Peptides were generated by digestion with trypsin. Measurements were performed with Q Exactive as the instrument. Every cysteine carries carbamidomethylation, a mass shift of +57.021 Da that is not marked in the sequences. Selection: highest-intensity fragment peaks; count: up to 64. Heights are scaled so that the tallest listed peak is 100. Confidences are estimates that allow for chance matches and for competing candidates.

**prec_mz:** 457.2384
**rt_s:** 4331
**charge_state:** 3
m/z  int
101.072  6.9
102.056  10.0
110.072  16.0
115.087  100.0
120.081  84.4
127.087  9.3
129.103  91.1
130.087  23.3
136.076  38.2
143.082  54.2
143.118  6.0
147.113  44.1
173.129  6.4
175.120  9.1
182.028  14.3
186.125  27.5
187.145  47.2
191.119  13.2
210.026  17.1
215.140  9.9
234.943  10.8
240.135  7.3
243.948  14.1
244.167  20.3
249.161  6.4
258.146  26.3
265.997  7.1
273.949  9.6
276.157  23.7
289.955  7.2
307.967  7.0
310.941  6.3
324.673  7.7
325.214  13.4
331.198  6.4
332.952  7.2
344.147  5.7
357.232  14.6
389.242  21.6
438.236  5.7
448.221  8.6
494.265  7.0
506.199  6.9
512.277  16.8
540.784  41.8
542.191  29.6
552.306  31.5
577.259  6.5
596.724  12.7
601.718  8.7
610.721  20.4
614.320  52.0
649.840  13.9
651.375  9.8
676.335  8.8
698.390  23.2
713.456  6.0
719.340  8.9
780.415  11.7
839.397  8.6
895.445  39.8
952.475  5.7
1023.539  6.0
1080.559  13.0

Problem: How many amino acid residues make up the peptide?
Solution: Residues: 12.

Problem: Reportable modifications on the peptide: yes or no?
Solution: None to report.

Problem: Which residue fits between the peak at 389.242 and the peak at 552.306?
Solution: It works out to 163.064, which fits tyrosine (Y) (residue mass 163.063).

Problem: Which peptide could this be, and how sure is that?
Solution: AAFGKDEVYLEK [very strong, 99%]

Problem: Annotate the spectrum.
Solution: 102.056 is E immonium, 115.087 is a(2), 120.081 is F immonium, 129.103 is y(1)-H2O, 130.087 is y(1)-NH3, 136.076 is Y immonium, 143.082 is b(2), 147.113 is y(1), 186.125 is int. GK, 258.146 is y(2)-H2O, 276.157 is y(2), 344.147 is int. DEV, 389.242 is y(3), 448.221 is y(7)^2+, 512.277 is y(8)^2+, 540.784 is y(9)^2+, 552.306 is y(4), 614.320 is y(10)^2+, 649.840 is y(11)^2+, 651.375 is y(5), 719.340 is b(7), 780.415 is y(6), 895.445 is y(7), 1023.539 is y(8), 1080.559 is y(9)

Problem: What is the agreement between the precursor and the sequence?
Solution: A theoretical m/z of 457.2381 puts the error at +0.6 ppm.

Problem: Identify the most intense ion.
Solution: The peak at m/z 115.087 belongs to a(2), i.e. the first 2 residues (AA), charge 1+, minus CO.

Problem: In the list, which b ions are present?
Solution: b2 and b7.